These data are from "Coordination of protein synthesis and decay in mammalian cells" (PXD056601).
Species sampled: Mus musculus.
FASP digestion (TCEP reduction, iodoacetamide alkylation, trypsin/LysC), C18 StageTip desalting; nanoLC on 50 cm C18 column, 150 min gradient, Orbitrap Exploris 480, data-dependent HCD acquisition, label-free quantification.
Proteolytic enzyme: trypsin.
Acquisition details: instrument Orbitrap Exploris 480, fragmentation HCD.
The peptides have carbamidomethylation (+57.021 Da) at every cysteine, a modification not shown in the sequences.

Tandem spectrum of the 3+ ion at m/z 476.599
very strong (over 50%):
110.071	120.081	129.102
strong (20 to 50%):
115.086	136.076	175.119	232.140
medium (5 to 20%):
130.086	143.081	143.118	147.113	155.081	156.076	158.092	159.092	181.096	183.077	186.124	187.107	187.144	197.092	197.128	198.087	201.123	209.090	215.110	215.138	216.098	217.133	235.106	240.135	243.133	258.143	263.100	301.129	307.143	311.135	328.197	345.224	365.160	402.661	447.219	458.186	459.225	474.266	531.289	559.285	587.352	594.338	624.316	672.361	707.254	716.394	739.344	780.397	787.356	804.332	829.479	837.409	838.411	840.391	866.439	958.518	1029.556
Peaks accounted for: [(115.086, "a2+"), (143.081, "b2+"), (158.092, "y1-NH3+"), (175.119, "y1+"), (186.124, "a3+"), (232.140, "y2+"), (328.197, "y3-NH3+"), (345.224, "y3+"), (474.266, "y4+"), (587.352, "y5+"), (716.394, "y6+"), (829.479, "y7+"), (958.518, "y8+"), (1029.556, "y9+")]
Sequence: AAAGKAELELELGR, 0.99
Formula: C61H106N18O21; Explained intensity: 23%; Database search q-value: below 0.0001; Protein's organism: Mus musculus; Order not fixed by the main ion series: A3-K5